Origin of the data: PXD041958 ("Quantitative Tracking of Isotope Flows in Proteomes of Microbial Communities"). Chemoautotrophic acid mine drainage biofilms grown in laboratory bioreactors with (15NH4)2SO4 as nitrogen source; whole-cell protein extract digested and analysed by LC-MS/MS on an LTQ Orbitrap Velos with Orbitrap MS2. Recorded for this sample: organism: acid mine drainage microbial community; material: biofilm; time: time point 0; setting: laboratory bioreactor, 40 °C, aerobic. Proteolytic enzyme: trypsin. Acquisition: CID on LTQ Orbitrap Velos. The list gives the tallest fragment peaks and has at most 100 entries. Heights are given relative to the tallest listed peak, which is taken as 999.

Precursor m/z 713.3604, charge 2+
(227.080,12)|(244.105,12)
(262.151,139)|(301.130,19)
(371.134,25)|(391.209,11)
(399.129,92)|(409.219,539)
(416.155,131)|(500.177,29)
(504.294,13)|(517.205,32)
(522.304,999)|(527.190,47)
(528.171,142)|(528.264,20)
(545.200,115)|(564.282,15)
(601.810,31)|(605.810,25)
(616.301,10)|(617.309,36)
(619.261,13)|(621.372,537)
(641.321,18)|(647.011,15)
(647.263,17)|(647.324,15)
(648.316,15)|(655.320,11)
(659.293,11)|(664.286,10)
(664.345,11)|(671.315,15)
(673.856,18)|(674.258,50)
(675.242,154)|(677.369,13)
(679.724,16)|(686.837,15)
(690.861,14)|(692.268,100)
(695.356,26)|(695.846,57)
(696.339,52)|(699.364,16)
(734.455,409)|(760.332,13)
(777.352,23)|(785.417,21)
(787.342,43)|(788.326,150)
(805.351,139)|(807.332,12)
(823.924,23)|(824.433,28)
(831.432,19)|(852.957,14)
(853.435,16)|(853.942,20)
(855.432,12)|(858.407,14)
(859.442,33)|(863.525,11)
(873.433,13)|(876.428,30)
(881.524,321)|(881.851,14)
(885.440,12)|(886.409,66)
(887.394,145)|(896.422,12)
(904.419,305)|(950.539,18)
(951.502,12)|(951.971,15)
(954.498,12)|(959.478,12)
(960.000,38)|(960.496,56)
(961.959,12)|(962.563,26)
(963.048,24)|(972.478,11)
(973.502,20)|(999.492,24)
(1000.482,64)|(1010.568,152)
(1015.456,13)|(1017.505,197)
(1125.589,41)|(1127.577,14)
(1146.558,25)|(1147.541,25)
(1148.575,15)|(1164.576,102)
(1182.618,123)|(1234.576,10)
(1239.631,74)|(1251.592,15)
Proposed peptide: WGGDEFLVLFSR, almost certain
Modified residues: none
Theoretical neutral mass: 1424.7089 Da
Order taken from the database: none
Ion assignments:
244.105 b2
262.151 y2
301.130 b3
391.209 y3-18
409.219 y3
416.155 b4
504.294 y4-18
517.205 a5
522.304 y4
527.190 b5-18
545.200 b5
621.372 y5
674.258 b6-18
692.268 b6
734.455 y6
777.352 a7
787.342 b7-18
805.351 b7
876.428 a8
881.524 y7
886.409 b8-18
904.419 b8
999.492 b9-18
1010.568 y8
1017.505 b9
1125.589 y9
1146.558 b10-18
1164.576 b10
1182.618 y10
1239.631 y11
1251.592 b11